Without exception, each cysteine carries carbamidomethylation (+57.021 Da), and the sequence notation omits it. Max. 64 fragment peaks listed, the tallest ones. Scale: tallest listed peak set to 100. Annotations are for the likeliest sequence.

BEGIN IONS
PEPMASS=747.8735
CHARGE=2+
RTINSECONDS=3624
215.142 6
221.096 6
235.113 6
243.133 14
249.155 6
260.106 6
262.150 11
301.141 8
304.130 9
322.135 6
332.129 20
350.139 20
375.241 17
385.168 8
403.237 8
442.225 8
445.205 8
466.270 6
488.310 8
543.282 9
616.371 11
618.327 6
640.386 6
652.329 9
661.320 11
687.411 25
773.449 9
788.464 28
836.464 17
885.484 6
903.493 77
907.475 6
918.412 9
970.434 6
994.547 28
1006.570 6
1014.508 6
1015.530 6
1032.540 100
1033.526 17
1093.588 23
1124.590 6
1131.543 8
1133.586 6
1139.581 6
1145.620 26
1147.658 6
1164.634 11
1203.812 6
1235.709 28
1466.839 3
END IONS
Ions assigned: y(2) +SR 262.150 | y(3) +I 375.241 | y(4) +L 488.310 | y(5) +Q 616.371 | y(6) +A 687.411 | y(7) +T 788.464 | y(8) +D 903.493 | y(9) +E 1032.540 | y(10) +L 1145.620 | b(3) +EGY 350.139 | y(8)-H2O 885.484 | y(9)-H2O 1014.508 | b(3)-H2O 332.129 | b(4)-H2O 445.205 | a(3) 322.135 | internal-LE-CO 215.142 | internal-LE 243.133
Top hit: EGYLEDTAQLISR
Match confidence: secure, 99%
Close rivals: none
Modified residues: none; Calculated mass: 1493.7362 Da; Share of listed intensity explained: 55%; Residues whose order the peaks leave open: E1-Y3, S12-R13

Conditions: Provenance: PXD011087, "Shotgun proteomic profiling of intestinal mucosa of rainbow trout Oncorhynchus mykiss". Sampled organism(s): Oncorhynchus mykiss. Conditions of this sample: material: posterior intestinal mucosa; treatment: Yersinia ruckeri biotype 1 (CSF007-82) bath exposure; time: 3 days post exposure; extract: FASP tryptic digest. Digestion: trypsin. Mass spectrometer: TripleTOF 5600.